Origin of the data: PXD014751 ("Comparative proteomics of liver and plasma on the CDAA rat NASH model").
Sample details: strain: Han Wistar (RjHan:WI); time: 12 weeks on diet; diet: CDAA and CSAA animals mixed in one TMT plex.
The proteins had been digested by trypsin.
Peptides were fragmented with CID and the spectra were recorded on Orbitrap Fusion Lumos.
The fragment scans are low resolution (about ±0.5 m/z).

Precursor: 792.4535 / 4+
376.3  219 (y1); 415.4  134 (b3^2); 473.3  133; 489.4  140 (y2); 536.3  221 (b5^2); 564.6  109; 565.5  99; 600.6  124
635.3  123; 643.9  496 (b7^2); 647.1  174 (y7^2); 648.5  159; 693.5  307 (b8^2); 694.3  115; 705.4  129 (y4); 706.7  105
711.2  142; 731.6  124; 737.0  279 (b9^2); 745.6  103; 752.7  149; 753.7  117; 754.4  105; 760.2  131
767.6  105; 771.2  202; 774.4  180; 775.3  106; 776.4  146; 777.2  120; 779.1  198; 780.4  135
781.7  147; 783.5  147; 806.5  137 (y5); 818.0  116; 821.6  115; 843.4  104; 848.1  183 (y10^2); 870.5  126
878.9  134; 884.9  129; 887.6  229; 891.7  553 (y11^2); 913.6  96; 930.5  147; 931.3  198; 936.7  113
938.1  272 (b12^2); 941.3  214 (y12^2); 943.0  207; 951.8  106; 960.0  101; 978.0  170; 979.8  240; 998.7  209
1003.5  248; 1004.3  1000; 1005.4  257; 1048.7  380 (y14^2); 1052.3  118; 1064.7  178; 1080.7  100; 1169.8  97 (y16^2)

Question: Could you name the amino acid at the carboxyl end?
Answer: K, that is, lysine.

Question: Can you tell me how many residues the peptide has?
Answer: 19 residues long.

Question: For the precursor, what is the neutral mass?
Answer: Result 3165.785 Da; calc: (m/z − 1.00728) × 4.

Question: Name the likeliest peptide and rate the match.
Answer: [+229.1629]-LK[+229.1629]ELESQVSC[+57.0215]LEK[+229.1629]ETSELK[+229.1629], 0.99